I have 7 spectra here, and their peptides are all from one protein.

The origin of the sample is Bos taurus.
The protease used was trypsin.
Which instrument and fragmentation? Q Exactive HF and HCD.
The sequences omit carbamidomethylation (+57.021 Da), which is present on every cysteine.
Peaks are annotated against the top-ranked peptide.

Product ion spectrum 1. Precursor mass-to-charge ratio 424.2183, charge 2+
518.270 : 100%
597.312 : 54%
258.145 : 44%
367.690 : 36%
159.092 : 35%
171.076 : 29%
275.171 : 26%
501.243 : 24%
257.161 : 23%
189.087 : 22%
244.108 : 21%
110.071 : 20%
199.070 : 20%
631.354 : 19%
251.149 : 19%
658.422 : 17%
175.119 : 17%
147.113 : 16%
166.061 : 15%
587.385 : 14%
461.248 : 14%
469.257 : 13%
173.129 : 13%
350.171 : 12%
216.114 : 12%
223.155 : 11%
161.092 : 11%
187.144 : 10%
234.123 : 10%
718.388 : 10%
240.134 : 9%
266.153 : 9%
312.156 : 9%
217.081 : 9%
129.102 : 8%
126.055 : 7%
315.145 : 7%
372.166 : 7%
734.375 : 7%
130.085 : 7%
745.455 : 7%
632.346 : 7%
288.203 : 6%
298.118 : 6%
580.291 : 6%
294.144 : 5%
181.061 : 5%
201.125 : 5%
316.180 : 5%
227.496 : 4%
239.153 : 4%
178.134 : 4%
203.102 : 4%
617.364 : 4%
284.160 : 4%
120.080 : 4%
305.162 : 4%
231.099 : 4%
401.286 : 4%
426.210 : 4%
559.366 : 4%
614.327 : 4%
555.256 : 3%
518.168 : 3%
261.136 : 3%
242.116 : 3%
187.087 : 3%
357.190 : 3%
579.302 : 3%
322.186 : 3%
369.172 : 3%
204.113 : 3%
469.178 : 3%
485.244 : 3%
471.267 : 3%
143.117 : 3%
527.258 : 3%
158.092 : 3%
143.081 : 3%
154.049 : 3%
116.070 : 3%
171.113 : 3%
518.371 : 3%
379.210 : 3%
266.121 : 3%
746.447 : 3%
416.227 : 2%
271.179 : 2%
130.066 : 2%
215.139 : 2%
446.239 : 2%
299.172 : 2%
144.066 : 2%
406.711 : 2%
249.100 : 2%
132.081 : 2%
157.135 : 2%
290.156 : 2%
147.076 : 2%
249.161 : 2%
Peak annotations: 147.113 = y1 +K | 275.171 = y2 +Q | 461.248 = y3 +W | 518.270 = y4 +G | 631.354 = y5 +L | 316.180 = y5^2 | 718.388 = y6 +S | 217.081 = b2 +ES | 129.102 = y1-18 | 130.085 = y1-17 | 257.161 = y2-18 | 258.145 = y2-17 | 501.243 = y4-17 | 614.327 = y5-17 | 199.070 = b2-18 | 312.156 = b3-18 | 369.172 = b4-18 | 555.256 = b5-18 | 189.087 = a2 | 357.190 = LGW internal | 372.166 = GWQ internal | 159.092 = imm. W
Peptide matches:
- ESLGWQK (0.99)
Likely co-fragmented peptide: TSASVILR [z=2] - 175.119 = y1 | 288.203 = y2 | 401.286 = y3 | 587.385 = y5 | 658.422 = y6 | 745.455 = y7

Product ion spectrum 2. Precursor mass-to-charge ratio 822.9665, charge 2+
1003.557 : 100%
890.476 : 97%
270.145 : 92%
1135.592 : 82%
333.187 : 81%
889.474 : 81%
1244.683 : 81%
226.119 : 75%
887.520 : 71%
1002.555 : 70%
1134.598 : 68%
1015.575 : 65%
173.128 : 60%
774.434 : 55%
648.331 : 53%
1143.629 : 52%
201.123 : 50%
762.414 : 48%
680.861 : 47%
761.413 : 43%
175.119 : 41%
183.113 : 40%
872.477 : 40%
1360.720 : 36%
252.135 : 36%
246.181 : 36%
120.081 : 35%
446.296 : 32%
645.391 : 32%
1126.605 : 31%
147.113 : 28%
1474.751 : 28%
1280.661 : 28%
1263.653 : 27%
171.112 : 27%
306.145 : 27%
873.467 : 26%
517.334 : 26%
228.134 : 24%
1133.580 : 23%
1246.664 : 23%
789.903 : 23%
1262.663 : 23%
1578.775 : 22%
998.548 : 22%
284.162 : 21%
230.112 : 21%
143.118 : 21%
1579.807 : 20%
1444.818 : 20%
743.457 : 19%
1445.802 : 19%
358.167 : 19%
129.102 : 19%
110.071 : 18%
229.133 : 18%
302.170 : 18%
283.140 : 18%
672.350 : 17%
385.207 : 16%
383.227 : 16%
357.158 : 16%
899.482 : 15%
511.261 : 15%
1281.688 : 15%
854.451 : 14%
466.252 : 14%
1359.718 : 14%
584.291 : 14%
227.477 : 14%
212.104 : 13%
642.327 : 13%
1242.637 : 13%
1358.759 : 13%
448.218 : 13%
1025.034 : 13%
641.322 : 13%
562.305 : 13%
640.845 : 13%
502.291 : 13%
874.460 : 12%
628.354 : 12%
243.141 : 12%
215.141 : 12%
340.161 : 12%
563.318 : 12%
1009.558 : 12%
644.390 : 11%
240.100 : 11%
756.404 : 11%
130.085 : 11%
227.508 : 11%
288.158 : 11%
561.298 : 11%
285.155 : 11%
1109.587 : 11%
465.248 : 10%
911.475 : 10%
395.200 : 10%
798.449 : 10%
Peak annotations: 147.113 = y1 +K | 246.181 = y2 +V | 446.296 = y4 +SI | 517.334 = y5 +A | 645.391 = y6 +Q | 774.434 = y7 +E | 887.520 = y8 +L | 1015.575 = y9 +Q | 1143.629 = y10 +Q | 1244.683 = y11 +T | 201.123 = b2 +VT | 288.158 = b3 +S | 502.291 = b5 +LT | 129.102 = y1-18 | 130.085 = y1-17 | 998.548 = y9-17 | 1126.605 = y10-17 | 563.318 = y10-18^2 | 183.113 = b2-18 | 270.145 = b3-18 | 383.227 = b4-18 | 854.451 = b8-17 | 173.128 = a2 | 284.162 = TSL-18 internal | 302.170 = TSL internal
Peptide matches:
- VTSLTQQLEQASIVK (0.99)
Likely co-fragmented peptide: TGFINLDKPSNPSSHEVVAWIR [z=3] - 175.119 = y1 | 306.145 = b3 | 644.390 = y5 | 743.457 = y6 | 889.474 = b8 | 1009.558 = y8

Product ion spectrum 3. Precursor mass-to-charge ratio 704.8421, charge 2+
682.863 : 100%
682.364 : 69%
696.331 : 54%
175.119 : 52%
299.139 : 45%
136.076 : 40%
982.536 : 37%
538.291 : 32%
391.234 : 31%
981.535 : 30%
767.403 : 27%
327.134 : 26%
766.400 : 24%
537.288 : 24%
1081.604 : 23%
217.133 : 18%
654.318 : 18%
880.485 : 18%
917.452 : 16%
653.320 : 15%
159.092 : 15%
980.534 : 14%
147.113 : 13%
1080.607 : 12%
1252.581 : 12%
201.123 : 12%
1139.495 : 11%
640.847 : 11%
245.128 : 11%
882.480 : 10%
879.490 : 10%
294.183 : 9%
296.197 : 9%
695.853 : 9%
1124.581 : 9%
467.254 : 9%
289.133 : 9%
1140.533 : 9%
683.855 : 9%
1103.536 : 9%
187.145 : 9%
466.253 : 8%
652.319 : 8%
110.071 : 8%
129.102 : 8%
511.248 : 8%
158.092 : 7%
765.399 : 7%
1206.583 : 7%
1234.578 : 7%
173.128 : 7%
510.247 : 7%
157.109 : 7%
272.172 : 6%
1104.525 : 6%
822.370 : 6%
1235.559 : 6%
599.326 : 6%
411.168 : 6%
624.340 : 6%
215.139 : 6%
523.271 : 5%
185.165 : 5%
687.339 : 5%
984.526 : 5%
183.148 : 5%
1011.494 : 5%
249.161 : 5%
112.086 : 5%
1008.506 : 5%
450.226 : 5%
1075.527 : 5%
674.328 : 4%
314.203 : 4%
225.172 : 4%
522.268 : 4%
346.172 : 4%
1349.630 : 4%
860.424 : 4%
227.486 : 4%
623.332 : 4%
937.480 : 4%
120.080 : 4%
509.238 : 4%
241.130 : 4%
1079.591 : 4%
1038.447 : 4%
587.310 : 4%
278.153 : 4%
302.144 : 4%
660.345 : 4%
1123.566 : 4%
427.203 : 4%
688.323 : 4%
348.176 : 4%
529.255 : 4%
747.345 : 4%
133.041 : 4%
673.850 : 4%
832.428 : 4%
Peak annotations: 175.119 = y1 +R | 822.370 = y6 | 1038.447 = y8 +SE | 1139.495 = y9 +T | 1252.581 = y10 +L | 587.310 = b5 | 747.345 = b6 +C | 860.424 = b7 +L | 917.452 = b8 +G | 1103.536 = b9 +W | 1234.578 = b10 +M | 157.109 = y1-18 | 158.092 = y1-17 | 289.133 = y2-17 | 1235.559 = y10-17 | 450.226 = b8-18^2 | 832.428 = a7 | 1206.583 = a10 | 696.331 = precursor-17^2 | 112.086 = imm. R-17 | 133.041 = imm. C(cam) | 159.092 = imm. W
Peptide matches:
- RLTSECLGWMR (0.99)

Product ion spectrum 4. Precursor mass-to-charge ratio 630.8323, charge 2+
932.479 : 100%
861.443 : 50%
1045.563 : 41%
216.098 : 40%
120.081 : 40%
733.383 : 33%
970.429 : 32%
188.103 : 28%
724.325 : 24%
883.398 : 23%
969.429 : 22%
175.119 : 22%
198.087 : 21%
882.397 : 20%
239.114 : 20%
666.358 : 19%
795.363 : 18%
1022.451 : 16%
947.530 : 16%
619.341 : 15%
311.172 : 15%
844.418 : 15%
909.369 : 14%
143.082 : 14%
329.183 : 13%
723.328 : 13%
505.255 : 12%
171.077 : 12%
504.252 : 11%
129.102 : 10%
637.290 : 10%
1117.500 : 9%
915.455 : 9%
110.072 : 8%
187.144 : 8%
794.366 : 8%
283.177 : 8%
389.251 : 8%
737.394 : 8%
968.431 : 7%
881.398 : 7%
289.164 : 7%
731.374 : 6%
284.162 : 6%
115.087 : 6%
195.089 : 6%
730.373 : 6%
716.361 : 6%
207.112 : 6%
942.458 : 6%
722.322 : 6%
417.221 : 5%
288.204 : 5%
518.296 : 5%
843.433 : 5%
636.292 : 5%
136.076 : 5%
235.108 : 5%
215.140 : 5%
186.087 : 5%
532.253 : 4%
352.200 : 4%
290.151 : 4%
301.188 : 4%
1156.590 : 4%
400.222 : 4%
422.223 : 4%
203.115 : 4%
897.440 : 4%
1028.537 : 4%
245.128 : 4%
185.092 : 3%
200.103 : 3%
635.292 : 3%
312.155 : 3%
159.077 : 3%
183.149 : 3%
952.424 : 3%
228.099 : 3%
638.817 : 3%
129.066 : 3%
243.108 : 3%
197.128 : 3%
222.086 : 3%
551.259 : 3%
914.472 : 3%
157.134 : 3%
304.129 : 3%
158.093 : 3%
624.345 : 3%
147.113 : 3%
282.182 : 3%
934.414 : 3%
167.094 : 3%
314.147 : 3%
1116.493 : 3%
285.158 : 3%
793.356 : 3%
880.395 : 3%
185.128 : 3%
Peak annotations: 175.119 = y1 +R | 288.204 = y2 +L | 389.251 = y3 +T | 518.296 = y4 +E | 619.341 = y5 +T | 733.383 = y6 +N | 861.443 = y7 +Q | 932.479 = y8 +A | 1045.563 = y9 +L | 216.098 = b2 +NT | 329.183 = b3 +L | 400.222 = b4 +A | 158.093 = y1-17 | 716.361 = y6-17 | 843.433 = y7-18 | 844.418 = y7-17 | 422.223 = y7-18^2 | 914.472 = y8-18 | 915.455 = y8-17 | 1028.537 = y9-17 | 198.087 = b2-18 | 311.172 = b3-18 | 312.155 = b3-17 | 188.103 = a2 | 301.188 = a3 | 157.134 = LA-28 internal | 185.128 = LA internal | 187.144 = TL-28 internal | 197.128 = TL-18 internal | 200.103 = AQ internal | 215.140 = TL internal | 243.108 = QN internal | 314.147 = AQN internal
Peptide matches:
- NTLAQNTETLR (0.99)

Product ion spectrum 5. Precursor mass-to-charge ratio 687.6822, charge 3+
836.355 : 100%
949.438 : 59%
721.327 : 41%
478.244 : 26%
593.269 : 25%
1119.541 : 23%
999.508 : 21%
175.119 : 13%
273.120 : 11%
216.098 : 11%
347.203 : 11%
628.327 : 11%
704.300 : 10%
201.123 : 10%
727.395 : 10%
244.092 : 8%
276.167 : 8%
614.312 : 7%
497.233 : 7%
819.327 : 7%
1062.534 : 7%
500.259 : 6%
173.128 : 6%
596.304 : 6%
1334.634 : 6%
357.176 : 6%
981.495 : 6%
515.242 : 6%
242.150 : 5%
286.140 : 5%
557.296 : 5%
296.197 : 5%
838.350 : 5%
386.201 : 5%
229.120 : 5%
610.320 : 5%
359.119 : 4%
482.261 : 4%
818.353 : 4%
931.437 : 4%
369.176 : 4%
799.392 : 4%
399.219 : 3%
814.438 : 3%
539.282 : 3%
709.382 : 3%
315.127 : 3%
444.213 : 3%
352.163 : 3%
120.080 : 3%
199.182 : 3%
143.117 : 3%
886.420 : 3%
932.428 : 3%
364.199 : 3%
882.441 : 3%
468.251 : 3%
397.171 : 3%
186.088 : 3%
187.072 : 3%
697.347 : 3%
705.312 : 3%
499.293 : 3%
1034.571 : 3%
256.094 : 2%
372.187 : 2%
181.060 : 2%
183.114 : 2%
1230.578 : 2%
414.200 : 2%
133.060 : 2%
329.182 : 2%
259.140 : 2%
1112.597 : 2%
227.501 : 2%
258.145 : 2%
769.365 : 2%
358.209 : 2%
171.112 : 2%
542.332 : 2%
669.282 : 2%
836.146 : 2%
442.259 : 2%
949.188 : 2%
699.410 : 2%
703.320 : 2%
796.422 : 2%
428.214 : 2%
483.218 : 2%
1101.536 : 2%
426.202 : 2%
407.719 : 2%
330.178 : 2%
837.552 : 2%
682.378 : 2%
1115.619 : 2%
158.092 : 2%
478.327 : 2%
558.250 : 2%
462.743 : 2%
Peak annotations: 175.119 = y1 +R | 276.167 = y2 +T | 347.203 = y3 +A | 478.244 = y4 +M | 593.269 = y5 +D | 721.327 = y6 +Q | 836.355 = y7 +D | 949.438 = y8 +I | 1062.534 = y9 +L | 1119.541 = y10 +G | 1334.634 = y12 +SQ | 201.123 = b2 +LS | 442.259 = b4 +LQ | 557.296 = b5 +D | 628.327 = b6 +A | 727.395 = b7 +V | 814.438 = b8 +S | 999.508 = b10 +QG | 1112.597 = b11 +L | 158.092 = y1-17 | 259.140 = y2-17 | 330.178 = y3-17 | 703.320 = y6-18 | 704.300 = y6-17 | 352.163 = y6-18^2 | 818.353 = y7-18 | 819.327 = y7-17 | 931.437 = y8-18 | 1101.536 = y10-18 | 1230.578 = y11-17 | 183.114 = b2-18 | 296.197 = b3-18 | 539.282 = b5-18 | 610.320 = b6-18 | 709.382 = b7-18 | 796.422 = b8-18 | 981.495 = b10-18 | 173.128 = a2 | 143.117 = AV-28 internal | 171.112 = AV internal | 186.088 = QG internal | 187.072 = DA internal | 216.098 = SQ internal | 229.120 = ID internal | 242.150 = LQ internal | 244.092 = QD internal | 258.145 = AVS internal | 273.120 = SQG internal | 286.140 = DAV internal | 315.127 = QDA internal | 329.182 = SLQ internal | 357.176 = LQD internal | 359.119 = DQD internal | 372.187 = VSQG internal | 386.201 = AVSQ internal | 414.200 = QDAV internal | 428.214 = LQDA internal
Peptide matches:
- LSLQDAVSQGLIDQDMATR (0.99)

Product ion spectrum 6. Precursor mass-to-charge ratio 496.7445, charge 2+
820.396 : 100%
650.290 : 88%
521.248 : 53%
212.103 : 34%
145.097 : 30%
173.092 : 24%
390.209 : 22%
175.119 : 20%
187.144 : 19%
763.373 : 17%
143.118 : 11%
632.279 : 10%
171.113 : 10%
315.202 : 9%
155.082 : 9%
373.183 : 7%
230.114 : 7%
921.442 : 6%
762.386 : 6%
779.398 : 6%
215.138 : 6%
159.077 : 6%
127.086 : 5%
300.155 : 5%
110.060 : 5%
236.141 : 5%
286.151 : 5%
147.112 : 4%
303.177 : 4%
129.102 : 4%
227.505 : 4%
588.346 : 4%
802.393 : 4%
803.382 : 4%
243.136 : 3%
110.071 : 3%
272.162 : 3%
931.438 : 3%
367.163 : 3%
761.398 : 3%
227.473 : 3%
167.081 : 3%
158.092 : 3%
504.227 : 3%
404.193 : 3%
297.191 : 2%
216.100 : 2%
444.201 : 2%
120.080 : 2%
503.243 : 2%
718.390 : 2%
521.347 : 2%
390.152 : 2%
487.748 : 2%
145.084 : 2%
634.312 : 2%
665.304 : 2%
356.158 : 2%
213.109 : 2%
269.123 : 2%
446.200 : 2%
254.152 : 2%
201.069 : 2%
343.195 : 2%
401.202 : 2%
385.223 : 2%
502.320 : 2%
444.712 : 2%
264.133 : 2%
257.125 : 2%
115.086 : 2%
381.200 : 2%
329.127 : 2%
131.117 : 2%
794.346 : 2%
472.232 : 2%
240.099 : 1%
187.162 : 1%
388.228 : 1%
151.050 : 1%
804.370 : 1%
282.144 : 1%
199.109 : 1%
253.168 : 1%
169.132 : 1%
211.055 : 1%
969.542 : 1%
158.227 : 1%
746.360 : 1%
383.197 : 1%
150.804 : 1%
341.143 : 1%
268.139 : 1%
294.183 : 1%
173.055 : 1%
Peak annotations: 175.119 = y1 +R | 303.177 = y2 +Q | 390.209 = y3 +S | 521.248 = y4 +M | 650.290 = y5 +E | 763.373 = y6 +L | 820.396 = y7 +G | 921.442 = y8 +T | 173.092 = b2 +AT | 230.114 = b3 +G | 343.195 = b4 +L | 472.232 = b5 +E | 158.092 = y1-17 | 286.151 = y2-17 | 373.183 = y3-17 | 503.243 = y4-18 | 504.227 = y4-17 | 632.279 = y5-18 | 802.393 = y7-18 | 155.082 = b2-18 | 212.103 = b3-18 | 145.097 = a2 | 315.202 = a4 | 143.118 = GL-28 internal | 159.077 = TG internal | 171.113 = GL internal | 282.144 = GLE-18 internal | 300.155 = GLE internal | 401.202 = TGLE internal | 213.109 = b3-18+i
Peptide matches:
- ATGLEMSQR (0.99)

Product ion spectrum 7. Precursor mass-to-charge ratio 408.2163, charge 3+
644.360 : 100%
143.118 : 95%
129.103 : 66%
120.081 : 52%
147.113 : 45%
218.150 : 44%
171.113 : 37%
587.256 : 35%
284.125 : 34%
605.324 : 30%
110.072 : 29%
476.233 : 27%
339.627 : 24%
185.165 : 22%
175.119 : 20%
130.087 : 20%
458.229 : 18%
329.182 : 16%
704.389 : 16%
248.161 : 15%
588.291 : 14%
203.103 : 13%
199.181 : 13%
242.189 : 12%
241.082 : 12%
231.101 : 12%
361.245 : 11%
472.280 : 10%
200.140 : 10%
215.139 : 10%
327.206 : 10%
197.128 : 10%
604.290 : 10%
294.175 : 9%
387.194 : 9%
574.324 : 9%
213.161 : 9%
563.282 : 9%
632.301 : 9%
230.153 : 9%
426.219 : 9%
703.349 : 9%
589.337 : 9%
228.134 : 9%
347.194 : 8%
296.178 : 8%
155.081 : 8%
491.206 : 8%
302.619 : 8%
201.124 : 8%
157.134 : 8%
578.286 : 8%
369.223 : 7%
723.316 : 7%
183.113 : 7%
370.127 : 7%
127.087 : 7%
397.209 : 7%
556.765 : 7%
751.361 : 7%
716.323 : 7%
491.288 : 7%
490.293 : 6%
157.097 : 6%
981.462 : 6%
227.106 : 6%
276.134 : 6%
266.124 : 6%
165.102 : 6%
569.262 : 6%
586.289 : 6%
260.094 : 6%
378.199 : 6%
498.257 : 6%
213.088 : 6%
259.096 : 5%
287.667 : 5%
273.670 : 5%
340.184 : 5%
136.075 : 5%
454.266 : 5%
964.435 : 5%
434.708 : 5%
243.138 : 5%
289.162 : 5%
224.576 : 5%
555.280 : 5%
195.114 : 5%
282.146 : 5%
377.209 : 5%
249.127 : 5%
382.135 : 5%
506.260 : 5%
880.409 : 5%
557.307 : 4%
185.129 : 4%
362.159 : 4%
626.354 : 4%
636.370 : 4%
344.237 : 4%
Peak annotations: 147.113 = y1 +K | 218.150 = y2 +A | 347.194 = y3 +E | 476.233 = y4 +E | 604.290 = y5 +Q | 751.361 = y6 +F | 880.409 = y7 +E | 981.462 = y8 +T | 555.280 = y9^2 +K | 242.189 = b2 +LK | 472.280 = b4 +TE | 129.103 = y1-18 | 130.087 = y1-17 | 200.140 = y2-18 | 201.124 = y2-17 | 329.182 = y3-18 | 458.229 = y4-18 | 586.289 = y5-18 | 587.256 = y5-17 | 964.435 = y8-17 | 454.266 = b4-18 | 506.260 = KTEF internal | 120.081 = imm. F
Peptide matches:
- LKTEFQEEAK (0.99)

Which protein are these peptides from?
Desmoplakin (DSP, E1BKT9).